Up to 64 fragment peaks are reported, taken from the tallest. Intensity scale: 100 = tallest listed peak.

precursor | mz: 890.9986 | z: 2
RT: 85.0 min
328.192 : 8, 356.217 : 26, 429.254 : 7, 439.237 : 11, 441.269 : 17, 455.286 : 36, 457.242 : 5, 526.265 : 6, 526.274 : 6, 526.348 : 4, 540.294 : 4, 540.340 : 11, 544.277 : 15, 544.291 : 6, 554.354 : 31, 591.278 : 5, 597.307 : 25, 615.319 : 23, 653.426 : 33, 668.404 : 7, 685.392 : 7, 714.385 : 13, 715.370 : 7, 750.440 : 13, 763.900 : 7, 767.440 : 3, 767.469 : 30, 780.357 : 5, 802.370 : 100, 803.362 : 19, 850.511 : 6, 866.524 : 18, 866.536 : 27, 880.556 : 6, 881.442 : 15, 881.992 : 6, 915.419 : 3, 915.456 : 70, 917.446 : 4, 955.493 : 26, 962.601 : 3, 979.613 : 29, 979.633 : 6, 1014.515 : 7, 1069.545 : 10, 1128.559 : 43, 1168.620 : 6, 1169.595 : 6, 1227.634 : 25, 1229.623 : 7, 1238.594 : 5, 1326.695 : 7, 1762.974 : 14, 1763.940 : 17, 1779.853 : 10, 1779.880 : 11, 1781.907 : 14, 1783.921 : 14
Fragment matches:
ion	m/z
y5	591.278
y7	802.370
y8	915.456
y9	1014.515
y10	1128.559
y11	1227.634
y12	1326.695
b3	356.217
b4	455.286
b5	554.354
b6	653.426
b7	767.469
b8	866.536
b9	979.613
b7-NH3	750.440
b9-NH3	962.601
parent-H2O(2+)	881.992
int LEVV	441.269
Leading candidate: ILEVVVNVIPNTEGER
Assignment confidence: high
Modified residues: none
Formula: C78H133N21O26
Intensity explained: 56%
Stretches of unproven order: I1-E3, P10-N11, T12-R16

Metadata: The proteins had been digested by trypsin. Instrument for these spectra: timsTOF HT.